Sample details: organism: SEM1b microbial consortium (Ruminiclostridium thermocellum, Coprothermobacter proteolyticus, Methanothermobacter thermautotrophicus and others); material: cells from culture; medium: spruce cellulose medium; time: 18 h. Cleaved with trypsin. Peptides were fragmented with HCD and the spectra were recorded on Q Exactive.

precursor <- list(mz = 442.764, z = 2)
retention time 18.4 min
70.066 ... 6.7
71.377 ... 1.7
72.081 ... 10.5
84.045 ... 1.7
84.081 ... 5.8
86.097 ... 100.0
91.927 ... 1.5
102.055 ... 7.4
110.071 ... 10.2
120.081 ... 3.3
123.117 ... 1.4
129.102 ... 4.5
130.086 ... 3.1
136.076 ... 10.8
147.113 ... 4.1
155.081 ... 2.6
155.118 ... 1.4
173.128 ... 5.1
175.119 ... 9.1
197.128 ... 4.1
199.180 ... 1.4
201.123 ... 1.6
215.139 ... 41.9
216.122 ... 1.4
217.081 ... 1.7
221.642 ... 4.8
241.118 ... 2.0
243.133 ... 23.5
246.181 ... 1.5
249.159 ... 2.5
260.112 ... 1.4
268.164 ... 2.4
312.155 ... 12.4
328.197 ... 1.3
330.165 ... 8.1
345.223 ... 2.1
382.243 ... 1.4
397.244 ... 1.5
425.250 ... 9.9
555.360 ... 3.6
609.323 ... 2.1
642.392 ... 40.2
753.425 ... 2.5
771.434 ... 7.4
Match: LESIPGLR
Certainty: near certain, 99%
Modified residues: none; Molecular formula: C39H69N11O12; Calculated monoisotopic mass: 883.5127 Da; Bonds covered: 6 of 7; Organism: Coprothermobacter proteolyticus; Measured neutral mass: 883.513 Da; Order not shown by the fragments: G6-L7
Marked peaks: 175.119 y1; 345.223 y3; 221.642 y4++; 555.360 y5; 642.392 y6; 771.434 y7; 243.133 b2; 330.165 b3; 328.197 y3-NH3; 425.250 y4-NH3; 753.425 y7-H2O; 312.155 b3-H2O; 215.139 a2; 155.081 int PG; 173.128 int SI-CO; 201.123 int SI; 217.081 int ES; 268.164 int IPG; 70.066 imm(P); 84.045 imm(E-H2O); 86.097 imm(L/I); 102.055 imm(E)